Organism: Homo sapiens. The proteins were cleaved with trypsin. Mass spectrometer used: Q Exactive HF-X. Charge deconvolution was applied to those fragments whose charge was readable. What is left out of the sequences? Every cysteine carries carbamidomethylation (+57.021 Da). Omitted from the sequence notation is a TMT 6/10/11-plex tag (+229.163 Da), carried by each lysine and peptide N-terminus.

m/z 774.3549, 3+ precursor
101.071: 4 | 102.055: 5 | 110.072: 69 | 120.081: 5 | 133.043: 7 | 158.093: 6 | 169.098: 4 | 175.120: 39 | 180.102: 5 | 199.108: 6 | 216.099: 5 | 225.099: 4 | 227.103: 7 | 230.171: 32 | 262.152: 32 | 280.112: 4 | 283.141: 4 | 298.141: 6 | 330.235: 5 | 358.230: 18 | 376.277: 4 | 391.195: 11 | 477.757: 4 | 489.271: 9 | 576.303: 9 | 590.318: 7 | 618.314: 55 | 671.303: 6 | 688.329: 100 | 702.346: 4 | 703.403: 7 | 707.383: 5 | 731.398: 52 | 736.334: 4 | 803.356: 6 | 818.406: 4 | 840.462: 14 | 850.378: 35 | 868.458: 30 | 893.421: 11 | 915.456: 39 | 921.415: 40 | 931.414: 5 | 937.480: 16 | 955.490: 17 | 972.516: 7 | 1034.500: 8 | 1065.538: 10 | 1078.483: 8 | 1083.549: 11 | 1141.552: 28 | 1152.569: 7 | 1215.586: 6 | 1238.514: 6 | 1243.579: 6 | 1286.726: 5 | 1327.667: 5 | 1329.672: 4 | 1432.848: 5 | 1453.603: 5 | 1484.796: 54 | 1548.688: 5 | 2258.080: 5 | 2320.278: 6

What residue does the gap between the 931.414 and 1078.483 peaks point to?
The gap comes to 147.069. The residue that fits is phenylalanine (F), residue mass 147.068.

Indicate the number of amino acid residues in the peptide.
17 residues in total.

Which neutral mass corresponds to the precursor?
A neutral mass of 2320.043 Da follows from (m/z − 1.00728) × 3.

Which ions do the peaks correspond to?
* 175.120 = y1 +R
* 391.195 = y3 +SE
* 688.329 = y6 +PAE
* 803.356 = y7 +D
* 931.414 = y8 +Q
* 1078.483 = y9 +F
* 1238.514 = y10 +C
* 1453.603 = y12 +SQ
* 358.230 = b1 +Q
* 489.271 = b2 +M
* 618.314 = b3 +E
* 731.398 = b4 +L
* 868.458 = b5 +H
* 955.490 = b6 +S
* 1083.549 = b7 +Q
* 1243.579 = b8 +C
* 158.093 = y1-NH3
* 671.303 = y6-NH3
* 937.480 = b6-H2O
* 1065.538 = b7-H2O
* 330.235 = a1
* 590.318 = a3
* 703.403 = a4
* 840.462 = a5
* 1215.586 = a8
* 169.098 = int(PA)
* 216.099 = int(SQ)
* 225.099 = int(HS)
* 298.141 = int(PAE)
* 101.071 = Q immonium
* 102.055 = E immonium
* 110.072 = H immonium
* 120.081 = F immonium
* 133.043 = C(cam) immonium
* 230.171 = cleaved tag

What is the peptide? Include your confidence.
1. QMELHSQCFQDPAESER [0.99]

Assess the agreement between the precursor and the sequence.
Error +0.6 ppm vs. calculated m/z 774.3544.

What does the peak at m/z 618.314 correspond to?
The peak at m/z 618.314 belongs to b3, i.e. the first 3 residues (QME), charge 1+.